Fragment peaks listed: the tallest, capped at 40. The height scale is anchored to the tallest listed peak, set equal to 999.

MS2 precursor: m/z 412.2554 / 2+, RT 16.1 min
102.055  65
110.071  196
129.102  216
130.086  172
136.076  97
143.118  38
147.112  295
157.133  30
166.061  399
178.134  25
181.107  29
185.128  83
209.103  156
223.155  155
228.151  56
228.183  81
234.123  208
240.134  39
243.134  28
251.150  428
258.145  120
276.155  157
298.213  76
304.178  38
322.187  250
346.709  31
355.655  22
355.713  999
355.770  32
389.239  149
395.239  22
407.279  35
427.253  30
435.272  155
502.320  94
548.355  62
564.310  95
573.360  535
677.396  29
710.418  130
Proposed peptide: IHAILEK [99%]
Modifications: none
Molecular formula: C38H66N10O10
Calculated mass: 822.4963 Da
Share of listed intensity explained: 81%
Cleavages seen: 6 of 6
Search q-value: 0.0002
From protein: Aquaporin-3 (AQP7, A0A9L0QZ63)
Residues: 25-31
Protein's organism: Equus caballus
Neutral mass: 822.496 Da
Stretches of unproven order: none
Peaks accounted for: 147.112 y1; 276.155 y2; 389.239 y3; 502.320 y4; 573.360 y5; 710.418 y6; 355.713 y6++; 251.150 b2; 322.187 b3; 435.272 b4; 548.355 b5; 677.396 b6; 129.102 y1-H2O; 130.086 y1-NH3; 258.145 y2-H2O; 346.709 y6-H2O++; 304.178 b3-H2O; 223.155 a2; 407.279 a4; 157.133 int. AI-CO; 181.107 int. HA-CO; 185.128 int. AI; 209.103 int. HA; 243.134 int. LE; 298.213 int. AIL; 427.253 int. AILE; 102.055 imm. E; 110.071 imm. H

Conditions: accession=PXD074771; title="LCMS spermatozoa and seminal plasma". Sample organism: Equus caballus. Ejaculates separated into seminal plasma and sperm pellet; proteins digested and analysed by Vanquish nanoLC with Orbitrap Exploris 240 in DDA mode; Sequest HT search against horse UniProt proteome, 1% FDR. The sample: material: spermatozoa (semen pellet). The sample was digested using trypsin. The fragmentation method was HCD.